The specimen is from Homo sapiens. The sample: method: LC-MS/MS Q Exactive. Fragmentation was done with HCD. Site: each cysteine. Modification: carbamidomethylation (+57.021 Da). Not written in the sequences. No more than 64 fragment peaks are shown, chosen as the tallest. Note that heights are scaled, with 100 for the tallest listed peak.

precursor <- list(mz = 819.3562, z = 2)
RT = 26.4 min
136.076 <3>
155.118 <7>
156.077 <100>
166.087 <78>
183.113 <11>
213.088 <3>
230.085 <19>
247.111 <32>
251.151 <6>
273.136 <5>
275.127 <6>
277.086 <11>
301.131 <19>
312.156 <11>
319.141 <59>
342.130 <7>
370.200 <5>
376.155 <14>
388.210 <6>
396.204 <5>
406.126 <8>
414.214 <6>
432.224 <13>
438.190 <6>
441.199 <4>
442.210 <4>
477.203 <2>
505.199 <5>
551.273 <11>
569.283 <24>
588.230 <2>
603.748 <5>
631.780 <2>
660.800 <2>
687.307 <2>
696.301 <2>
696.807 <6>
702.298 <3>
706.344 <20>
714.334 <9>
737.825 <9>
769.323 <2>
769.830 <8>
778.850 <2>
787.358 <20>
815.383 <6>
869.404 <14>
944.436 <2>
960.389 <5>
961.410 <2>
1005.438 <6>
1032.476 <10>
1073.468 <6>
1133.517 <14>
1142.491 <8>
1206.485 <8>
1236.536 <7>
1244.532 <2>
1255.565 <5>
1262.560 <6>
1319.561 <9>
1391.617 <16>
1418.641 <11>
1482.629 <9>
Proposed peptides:
1. VM(ox)EETYYHHIYH, firm, 99%
Elemental formula: C75H100N18O22S
Bonds covered: 11 of 11
Source protein: Protein adenylyltransferase FICD (FICD, Q9BVA6)
Protein positions: 218-229
Species: Homo sapiens
Stretches of unproven order: none
Fragment matches:
156.077 → y1
319.141 → y2
432.224 → y3
569.283 → y4
706.344 → y5
869.404 → y6
1032.476 → y7
1133.517 → y8
1262.560 → y9
631.780 → y9^2
1391.617 → y10
696.301 → y10^2
769.830 → y11^2
247.111 → b2
376.155 → b3
505.199 → b4
1206.485 → b9
603.748 → b9^2
1319.561 → b10
1482.629 → b11
301.131 → y2-18
414.214 → y3-18
551.273 → y4-18
1244.532 → y9-18
687.307 → y10-18^2
737.825 → y11-64^2
183.113 → b2-64
312.156 → b3-64
441.199 → b4-64
588.230 → b5-18
1005.438 → b8-64
1142.491 → b9-64
1418.641 → b11-64
477.203 → a4
787.358 → parent-64^2
251.151 → int. HI
275.127 → int. HH
277.086 → int. M(ox)E
388.210 → int. HHI
406.126 → int. M(ox)EE
438.190 → int. YHH
136.076 → immonium Y